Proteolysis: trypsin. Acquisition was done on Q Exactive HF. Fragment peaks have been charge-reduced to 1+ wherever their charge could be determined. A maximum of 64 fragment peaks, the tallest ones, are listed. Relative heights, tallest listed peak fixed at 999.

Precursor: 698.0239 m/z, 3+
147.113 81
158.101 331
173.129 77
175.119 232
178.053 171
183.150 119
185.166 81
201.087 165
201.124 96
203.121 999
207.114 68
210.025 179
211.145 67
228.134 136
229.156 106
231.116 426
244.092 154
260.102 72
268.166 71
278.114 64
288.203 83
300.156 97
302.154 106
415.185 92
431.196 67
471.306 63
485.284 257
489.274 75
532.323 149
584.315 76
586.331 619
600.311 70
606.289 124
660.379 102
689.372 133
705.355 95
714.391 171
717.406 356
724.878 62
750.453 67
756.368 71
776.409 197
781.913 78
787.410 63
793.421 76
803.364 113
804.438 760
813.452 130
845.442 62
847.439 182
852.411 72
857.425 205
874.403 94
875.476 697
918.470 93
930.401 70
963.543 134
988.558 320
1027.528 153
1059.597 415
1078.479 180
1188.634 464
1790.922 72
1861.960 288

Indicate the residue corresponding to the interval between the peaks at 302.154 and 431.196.
Gap: 129.042 | Match: glutamate (E) | Residue mass: 129.043

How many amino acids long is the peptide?
Residue count: 19.

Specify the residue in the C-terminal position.
Leucine or isoleucine, symbol L/I.

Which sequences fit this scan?
MVAEVDMKEALASGQFRPL [99%]

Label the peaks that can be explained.
229.156,y_2
532.323,y_4
660.379,y_5
717.406,y_6
804.438,y_7
875.476,y_8
988.558,y_9
1059.597,y_10
1188.634,y_11
781.913,y_14^2
1790.922,y_16
1861.960,y_17
231.116,b_2
302.154,b_3
431.196,b_4
211.145,y_2-H2O
787.410,y_7-NH3
203.121,a_2
201.087,AE internal
300.156,VAE internal
415.185,AEVD internal

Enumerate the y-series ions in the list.
y2, y4, y5, y6, y7, y8, y9, y10, y11, y14, y16 and y17.

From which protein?
Elongation factor 3A (YEF3, P16521, Saccharomyces cerevisiae), residues 852 to 870.

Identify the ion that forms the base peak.
That peak, m/z 203.121, is a_2: the first 2 residues (MV), charge 1+, minus CO.